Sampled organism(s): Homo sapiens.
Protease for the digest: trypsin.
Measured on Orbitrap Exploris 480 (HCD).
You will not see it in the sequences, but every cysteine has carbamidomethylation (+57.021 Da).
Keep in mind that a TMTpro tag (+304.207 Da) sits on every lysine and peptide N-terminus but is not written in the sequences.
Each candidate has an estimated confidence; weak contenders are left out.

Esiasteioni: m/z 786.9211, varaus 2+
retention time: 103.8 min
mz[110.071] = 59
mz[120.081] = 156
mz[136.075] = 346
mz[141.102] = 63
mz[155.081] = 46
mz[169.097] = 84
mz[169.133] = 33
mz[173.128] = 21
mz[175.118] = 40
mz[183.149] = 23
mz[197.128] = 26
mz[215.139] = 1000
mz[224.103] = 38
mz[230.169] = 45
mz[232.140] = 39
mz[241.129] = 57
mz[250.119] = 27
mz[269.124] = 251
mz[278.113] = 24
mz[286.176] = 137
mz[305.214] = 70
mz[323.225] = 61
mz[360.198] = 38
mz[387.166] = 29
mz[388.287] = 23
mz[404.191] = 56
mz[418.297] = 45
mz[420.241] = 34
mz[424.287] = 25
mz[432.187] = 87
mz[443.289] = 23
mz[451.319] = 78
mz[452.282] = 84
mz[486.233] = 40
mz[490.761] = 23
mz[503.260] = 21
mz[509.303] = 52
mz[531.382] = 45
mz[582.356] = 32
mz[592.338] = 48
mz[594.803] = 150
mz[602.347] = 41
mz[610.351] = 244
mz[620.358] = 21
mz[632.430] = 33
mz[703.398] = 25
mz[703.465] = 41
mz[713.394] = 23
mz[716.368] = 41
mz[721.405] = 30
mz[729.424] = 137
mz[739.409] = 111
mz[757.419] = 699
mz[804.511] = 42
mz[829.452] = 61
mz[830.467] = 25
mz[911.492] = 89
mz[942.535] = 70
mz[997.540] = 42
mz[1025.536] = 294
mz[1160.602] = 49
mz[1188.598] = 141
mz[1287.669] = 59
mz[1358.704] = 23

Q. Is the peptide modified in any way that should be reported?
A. The answer is no.

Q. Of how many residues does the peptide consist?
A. It contains 12 residues.

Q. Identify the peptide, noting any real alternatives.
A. FGTFPGNYVAPV
Reliability: 99%
Next best: nothing close

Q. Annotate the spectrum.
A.
* 215.139 = y2
* 286.176 = y3
* 452.282 = b1
* 509.303 = b2
* 610.351 = b3
* 757.419 = b4
* 911.492 = b6
* 1025.536 = b7
* 1188.598 = b8
* 1287.669 = b9
* 1358.704 = b10
* 197.128 = y2-H2O
* 592.338 = b3-H2O
* 739.409 = b4-H2O
* 424.287 = a1
* 582.356 = a3
* 729.424 = a4
* 997.540 = a7
* 1160.602 = a8
* 141.102 = int(AP-CO)
* 155.081 = int(PG)
* 169.097 = int(AP)
* 250.119 = int(NY-CO)
* 269.124 = int(PGN)
* 278.113 = int(NY)
* 432.187 = int(PGNY)
* 120.081 = immonium F
* 136.075 = immonium Y
* 305.214 = whole tag
Apparently also in the isolation window: ILTATVDNANVLLQIDNAR, charge 3, m/z 786.78; its peaks: y1 175.118, y3 360.198, b2 531.382, b3 632.430, b4 703.465, y6 716.368, b5 804.511, y7 829.452, y8 942.535